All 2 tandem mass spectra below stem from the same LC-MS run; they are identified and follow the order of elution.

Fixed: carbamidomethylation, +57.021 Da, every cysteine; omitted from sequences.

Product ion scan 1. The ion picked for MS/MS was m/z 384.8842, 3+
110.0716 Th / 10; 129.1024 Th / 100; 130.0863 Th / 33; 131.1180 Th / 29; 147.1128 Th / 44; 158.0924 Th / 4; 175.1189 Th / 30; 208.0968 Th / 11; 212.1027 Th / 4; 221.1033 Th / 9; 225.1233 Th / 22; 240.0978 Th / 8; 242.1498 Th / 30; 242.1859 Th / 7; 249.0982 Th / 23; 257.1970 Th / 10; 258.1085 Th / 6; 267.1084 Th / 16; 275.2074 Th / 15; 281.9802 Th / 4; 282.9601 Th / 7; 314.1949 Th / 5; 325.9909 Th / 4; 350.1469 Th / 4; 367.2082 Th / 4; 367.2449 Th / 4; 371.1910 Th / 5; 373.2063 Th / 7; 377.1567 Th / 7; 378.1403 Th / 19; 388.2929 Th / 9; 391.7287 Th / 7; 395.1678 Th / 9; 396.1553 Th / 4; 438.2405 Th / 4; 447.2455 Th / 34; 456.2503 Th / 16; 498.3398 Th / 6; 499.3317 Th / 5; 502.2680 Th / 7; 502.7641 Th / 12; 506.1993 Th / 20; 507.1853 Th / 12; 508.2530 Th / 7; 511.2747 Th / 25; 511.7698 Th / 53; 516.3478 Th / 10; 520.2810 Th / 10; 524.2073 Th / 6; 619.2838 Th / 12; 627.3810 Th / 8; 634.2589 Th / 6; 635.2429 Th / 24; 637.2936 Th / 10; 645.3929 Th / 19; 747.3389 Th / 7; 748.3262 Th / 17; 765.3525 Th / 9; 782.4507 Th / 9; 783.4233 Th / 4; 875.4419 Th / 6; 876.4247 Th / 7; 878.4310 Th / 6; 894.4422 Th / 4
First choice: LQEHEQIKK
Reliability: 99%
Chemical formula: C50H85N15O16 | Intensity explained: 71% | Protein: Eukaryotic translation initiation factor 3 subunit A (EIF3A, Q14152) | Order not fixed by the main ion series: none
Explained peaks:
m/z 129.1024: y1-H2O
m/z 511.7698: y8-NH3^2
m/z 147.1128: y1
m/z 447.2455: y7-H2O^2
m/z 130.0863: y1-NH3
m/z 242.1498: b2
m/z 511.2747: y8-H2O^2
m/z 249.0982: EH-H2O internal
m/z 225.1233: b2-NH3
m/z 645.3929: y5
m/z 748.3262: b6-NH3
m/z 267.1084: EH internal
m/z 456.2503: y7^2
m/z 275.2074: y2
m/z 619.2838: b5-H2O
m/z 110.0716: immonium H
m/z 637.2936: b5
m/z 257.1970: y2-H2O
m/z 516.3478: y4
m/z 520.2810: y8^2
m/z 782.4507: y6
m/z 765.3525: b6
m/z 388.2929: y3
m/z 395.1678: QEH internal
m/z 240.0978: QE-H2O internal
m/z 627.3810: y5-H2O
m/z 242.1859: IK internal
m/z 377.1567: QEH-H2O internal
m/z 391.7287: y6^2
m/z 508.2530: b4
m/z 747.3389: b6-H2O
m/z 524.2073: QEHE internal
m/z 498.3398: y4-H2O
m/z 258.1085: QE internal
m/z 878.4310: b7
m/z 314.1949: y5-H2O^2
m/z 371.1910: b3

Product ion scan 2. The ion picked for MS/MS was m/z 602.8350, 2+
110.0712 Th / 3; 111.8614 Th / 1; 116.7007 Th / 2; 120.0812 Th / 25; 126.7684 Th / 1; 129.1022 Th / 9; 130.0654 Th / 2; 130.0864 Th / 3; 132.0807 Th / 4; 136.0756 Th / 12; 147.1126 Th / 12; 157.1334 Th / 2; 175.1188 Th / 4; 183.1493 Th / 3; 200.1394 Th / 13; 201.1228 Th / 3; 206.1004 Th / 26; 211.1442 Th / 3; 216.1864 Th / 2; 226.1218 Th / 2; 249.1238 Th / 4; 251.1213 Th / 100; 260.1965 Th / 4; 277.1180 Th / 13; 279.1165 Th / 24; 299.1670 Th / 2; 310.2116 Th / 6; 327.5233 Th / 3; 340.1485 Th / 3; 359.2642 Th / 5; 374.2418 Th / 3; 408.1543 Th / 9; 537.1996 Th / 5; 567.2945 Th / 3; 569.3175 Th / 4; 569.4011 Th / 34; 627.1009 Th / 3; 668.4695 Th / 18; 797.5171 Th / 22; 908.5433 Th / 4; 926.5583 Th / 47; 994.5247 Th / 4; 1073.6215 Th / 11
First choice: MFEEVPIVIK
Reliability: 99%
Chemical formula: C57H93N11O15S | Intensity explained: 78% | Protein: Eukaryotic translation initiation factor 3 subunit H (EIF3H, O15372) | Order not fixed by the main ion series: P6-I7
Explained peaks:
m/z 251.1213: a2
m/z 926.5583: y8
m/z 569.4011: y5
m/z 120.0812: immonium F
m/z 279.1165: b2
m/z 797.5171: y7
m/z 668.4695: y6
m/z 277.1180: FE internal
m/z 147.1126: y1
m/z 1073.6215: y9
m/z 129.1022: y1-H2O
m/z 408.1543: b3
m/z 310.2116: VPI internal
m/z 359.2642: y3
m/z 537.1996: b4
m/z 908.5433: y8-H2O
m/z 249.1238: FE-CO internal
m/z 260.1965: y2
m/z 183.1493: PI-CO internal
m/z 211.1442: PI internal
m/z 130.0864: y1-NH3

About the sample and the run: The material is from Homo sapiens. The fragments were produced by HCD.